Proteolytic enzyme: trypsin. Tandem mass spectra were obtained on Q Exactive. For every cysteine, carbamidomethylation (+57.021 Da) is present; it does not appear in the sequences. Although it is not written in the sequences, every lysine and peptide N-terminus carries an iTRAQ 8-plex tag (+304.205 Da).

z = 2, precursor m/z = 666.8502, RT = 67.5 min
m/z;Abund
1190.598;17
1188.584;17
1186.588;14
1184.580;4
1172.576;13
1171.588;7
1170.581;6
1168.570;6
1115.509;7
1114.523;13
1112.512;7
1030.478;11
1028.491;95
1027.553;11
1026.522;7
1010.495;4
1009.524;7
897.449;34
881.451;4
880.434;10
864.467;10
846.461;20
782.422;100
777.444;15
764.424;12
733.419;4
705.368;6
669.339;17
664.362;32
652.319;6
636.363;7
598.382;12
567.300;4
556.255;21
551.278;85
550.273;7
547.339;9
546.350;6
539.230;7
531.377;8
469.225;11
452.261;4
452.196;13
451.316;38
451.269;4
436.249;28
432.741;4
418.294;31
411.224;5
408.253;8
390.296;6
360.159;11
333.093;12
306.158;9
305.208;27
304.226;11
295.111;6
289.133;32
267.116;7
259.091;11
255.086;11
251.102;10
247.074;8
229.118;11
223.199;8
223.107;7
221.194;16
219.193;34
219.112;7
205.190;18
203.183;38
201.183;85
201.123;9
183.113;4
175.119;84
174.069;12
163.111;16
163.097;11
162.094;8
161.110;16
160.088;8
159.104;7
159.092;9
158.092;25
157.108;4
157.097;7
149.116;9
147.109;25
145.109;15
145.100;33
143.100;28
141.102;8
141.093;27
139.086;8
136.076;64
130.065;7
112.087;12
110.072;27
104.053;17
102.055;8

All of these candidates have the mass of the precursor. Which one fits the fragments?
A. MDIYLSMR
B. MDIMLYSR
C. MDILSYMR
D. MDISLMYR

Candidate C, MDILSYMR. Matching b and y ions: 9 for A, 7 for B, 13 for C and 9 for D.

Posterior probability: 0.99
Fragment matches: y_6 (782.422) | b_2 (551.278) | y_1 (175.119) | imm. Y (136.076) | y_7 (897.449) | y_2-NH3 (289.133) | b_3 (664.362) | b_1 (436.249) | y_1-NH3 (158.092) | y_4 (556.255) | b_5-H2O (846.461) | imm. M (104.053) | y_5 (669.339) | b_4 (777.444) | y_3-NH3 (452.196) | y_6-H2O (764.424) | imm. R-NH3 (112.087) | b_6 (1027.553) | y_3 (469.225) | b_5 (864.467) | y_7-NH3 (880.434) | y_2 (306.158) | a_1 (408.253) | b_6-H2O (1009.524) | y_4-NH3 (539.230) | a_3 (636.363) | y_5-NH3 (652.319) | y_1-H2O (157.108)